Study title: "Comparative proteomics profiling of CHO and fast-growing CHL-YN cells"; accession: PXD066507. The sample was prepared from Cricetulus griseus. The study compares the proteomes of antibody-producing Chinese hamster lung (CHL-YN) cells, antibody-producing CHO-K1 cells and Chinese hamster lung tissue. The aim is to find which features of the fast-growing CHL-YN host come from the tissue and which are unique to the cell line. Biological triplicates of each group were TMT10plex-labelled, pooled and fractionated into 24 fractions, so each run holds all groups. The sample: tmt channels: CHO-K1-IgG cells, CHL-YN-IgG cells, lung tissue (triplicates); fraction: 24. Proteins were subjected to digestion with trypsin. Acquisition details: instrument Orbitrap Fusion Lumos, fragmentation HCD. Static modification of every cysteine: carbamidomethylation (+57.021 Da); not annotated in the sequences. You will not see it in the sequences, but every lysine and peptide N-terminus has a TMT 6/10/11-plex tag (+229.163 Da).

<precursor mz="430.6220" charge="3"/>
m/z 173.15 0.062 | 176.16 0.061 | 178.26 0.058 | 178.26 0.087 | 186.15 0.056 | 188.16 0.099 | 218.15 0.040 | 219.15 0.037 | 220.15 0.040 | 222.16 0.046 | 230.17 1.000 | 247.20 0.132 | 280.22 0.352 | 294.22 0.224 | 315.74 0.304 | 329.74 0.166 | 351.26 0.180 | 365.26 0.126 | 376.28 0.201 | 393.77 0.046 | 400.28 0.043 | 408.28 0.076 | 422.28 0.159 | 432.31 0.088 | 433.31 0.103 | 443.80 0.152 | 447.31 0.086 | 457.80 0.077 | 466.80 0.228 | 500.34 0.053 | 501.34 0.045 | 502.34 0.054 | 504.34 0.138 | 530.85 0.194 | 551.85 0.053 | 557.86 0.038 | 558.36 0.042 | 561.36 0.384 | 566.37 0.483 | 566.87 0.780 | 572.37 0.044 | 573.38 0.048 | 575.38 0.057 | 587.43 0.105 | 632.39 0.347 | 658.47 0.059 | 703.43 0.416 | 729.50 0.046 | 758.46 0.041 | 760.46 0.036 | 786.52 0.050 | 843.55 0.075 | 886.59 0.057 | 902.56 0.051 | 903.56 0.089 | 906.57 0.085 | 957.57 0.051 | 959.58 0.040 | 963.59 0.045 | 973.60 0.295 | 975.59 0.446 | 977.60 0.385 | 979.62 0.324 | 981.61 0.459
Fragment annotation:
* 376.28 = y1
* 447.31 = y2
* 504.34 = y3
* 561.36 = y4
* 632.39 = y5
* 703.43 = y6
* 587.43 = b1
* 294.22 = b1(2+)
* 658.47 = b2
* 329.74 = b2(2+)
* 729.50 = b3
* 365.26 = b3(2+)
* 786.52 = b4
* 393.77 = b4(2+)
* 843.55 = b5
* 422.28 = b5(2+)
* 457.80 = b6(2+)
* 230.17 = intact tag
Peptide: KAAGGAK (confidence 0.99)
Modifications: only the fixed ones
Molecular formula: C49[13C]12H107N12[15N]3O14
Error: +0.5 ppm
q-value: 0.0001
Protein match: H1.4 linker histone, cluster member (LOC100761846, A0A8C2QFC0)
Position in protein: 26-32
Observed mass: 1288.844 Da
Order not shown by the fragments: none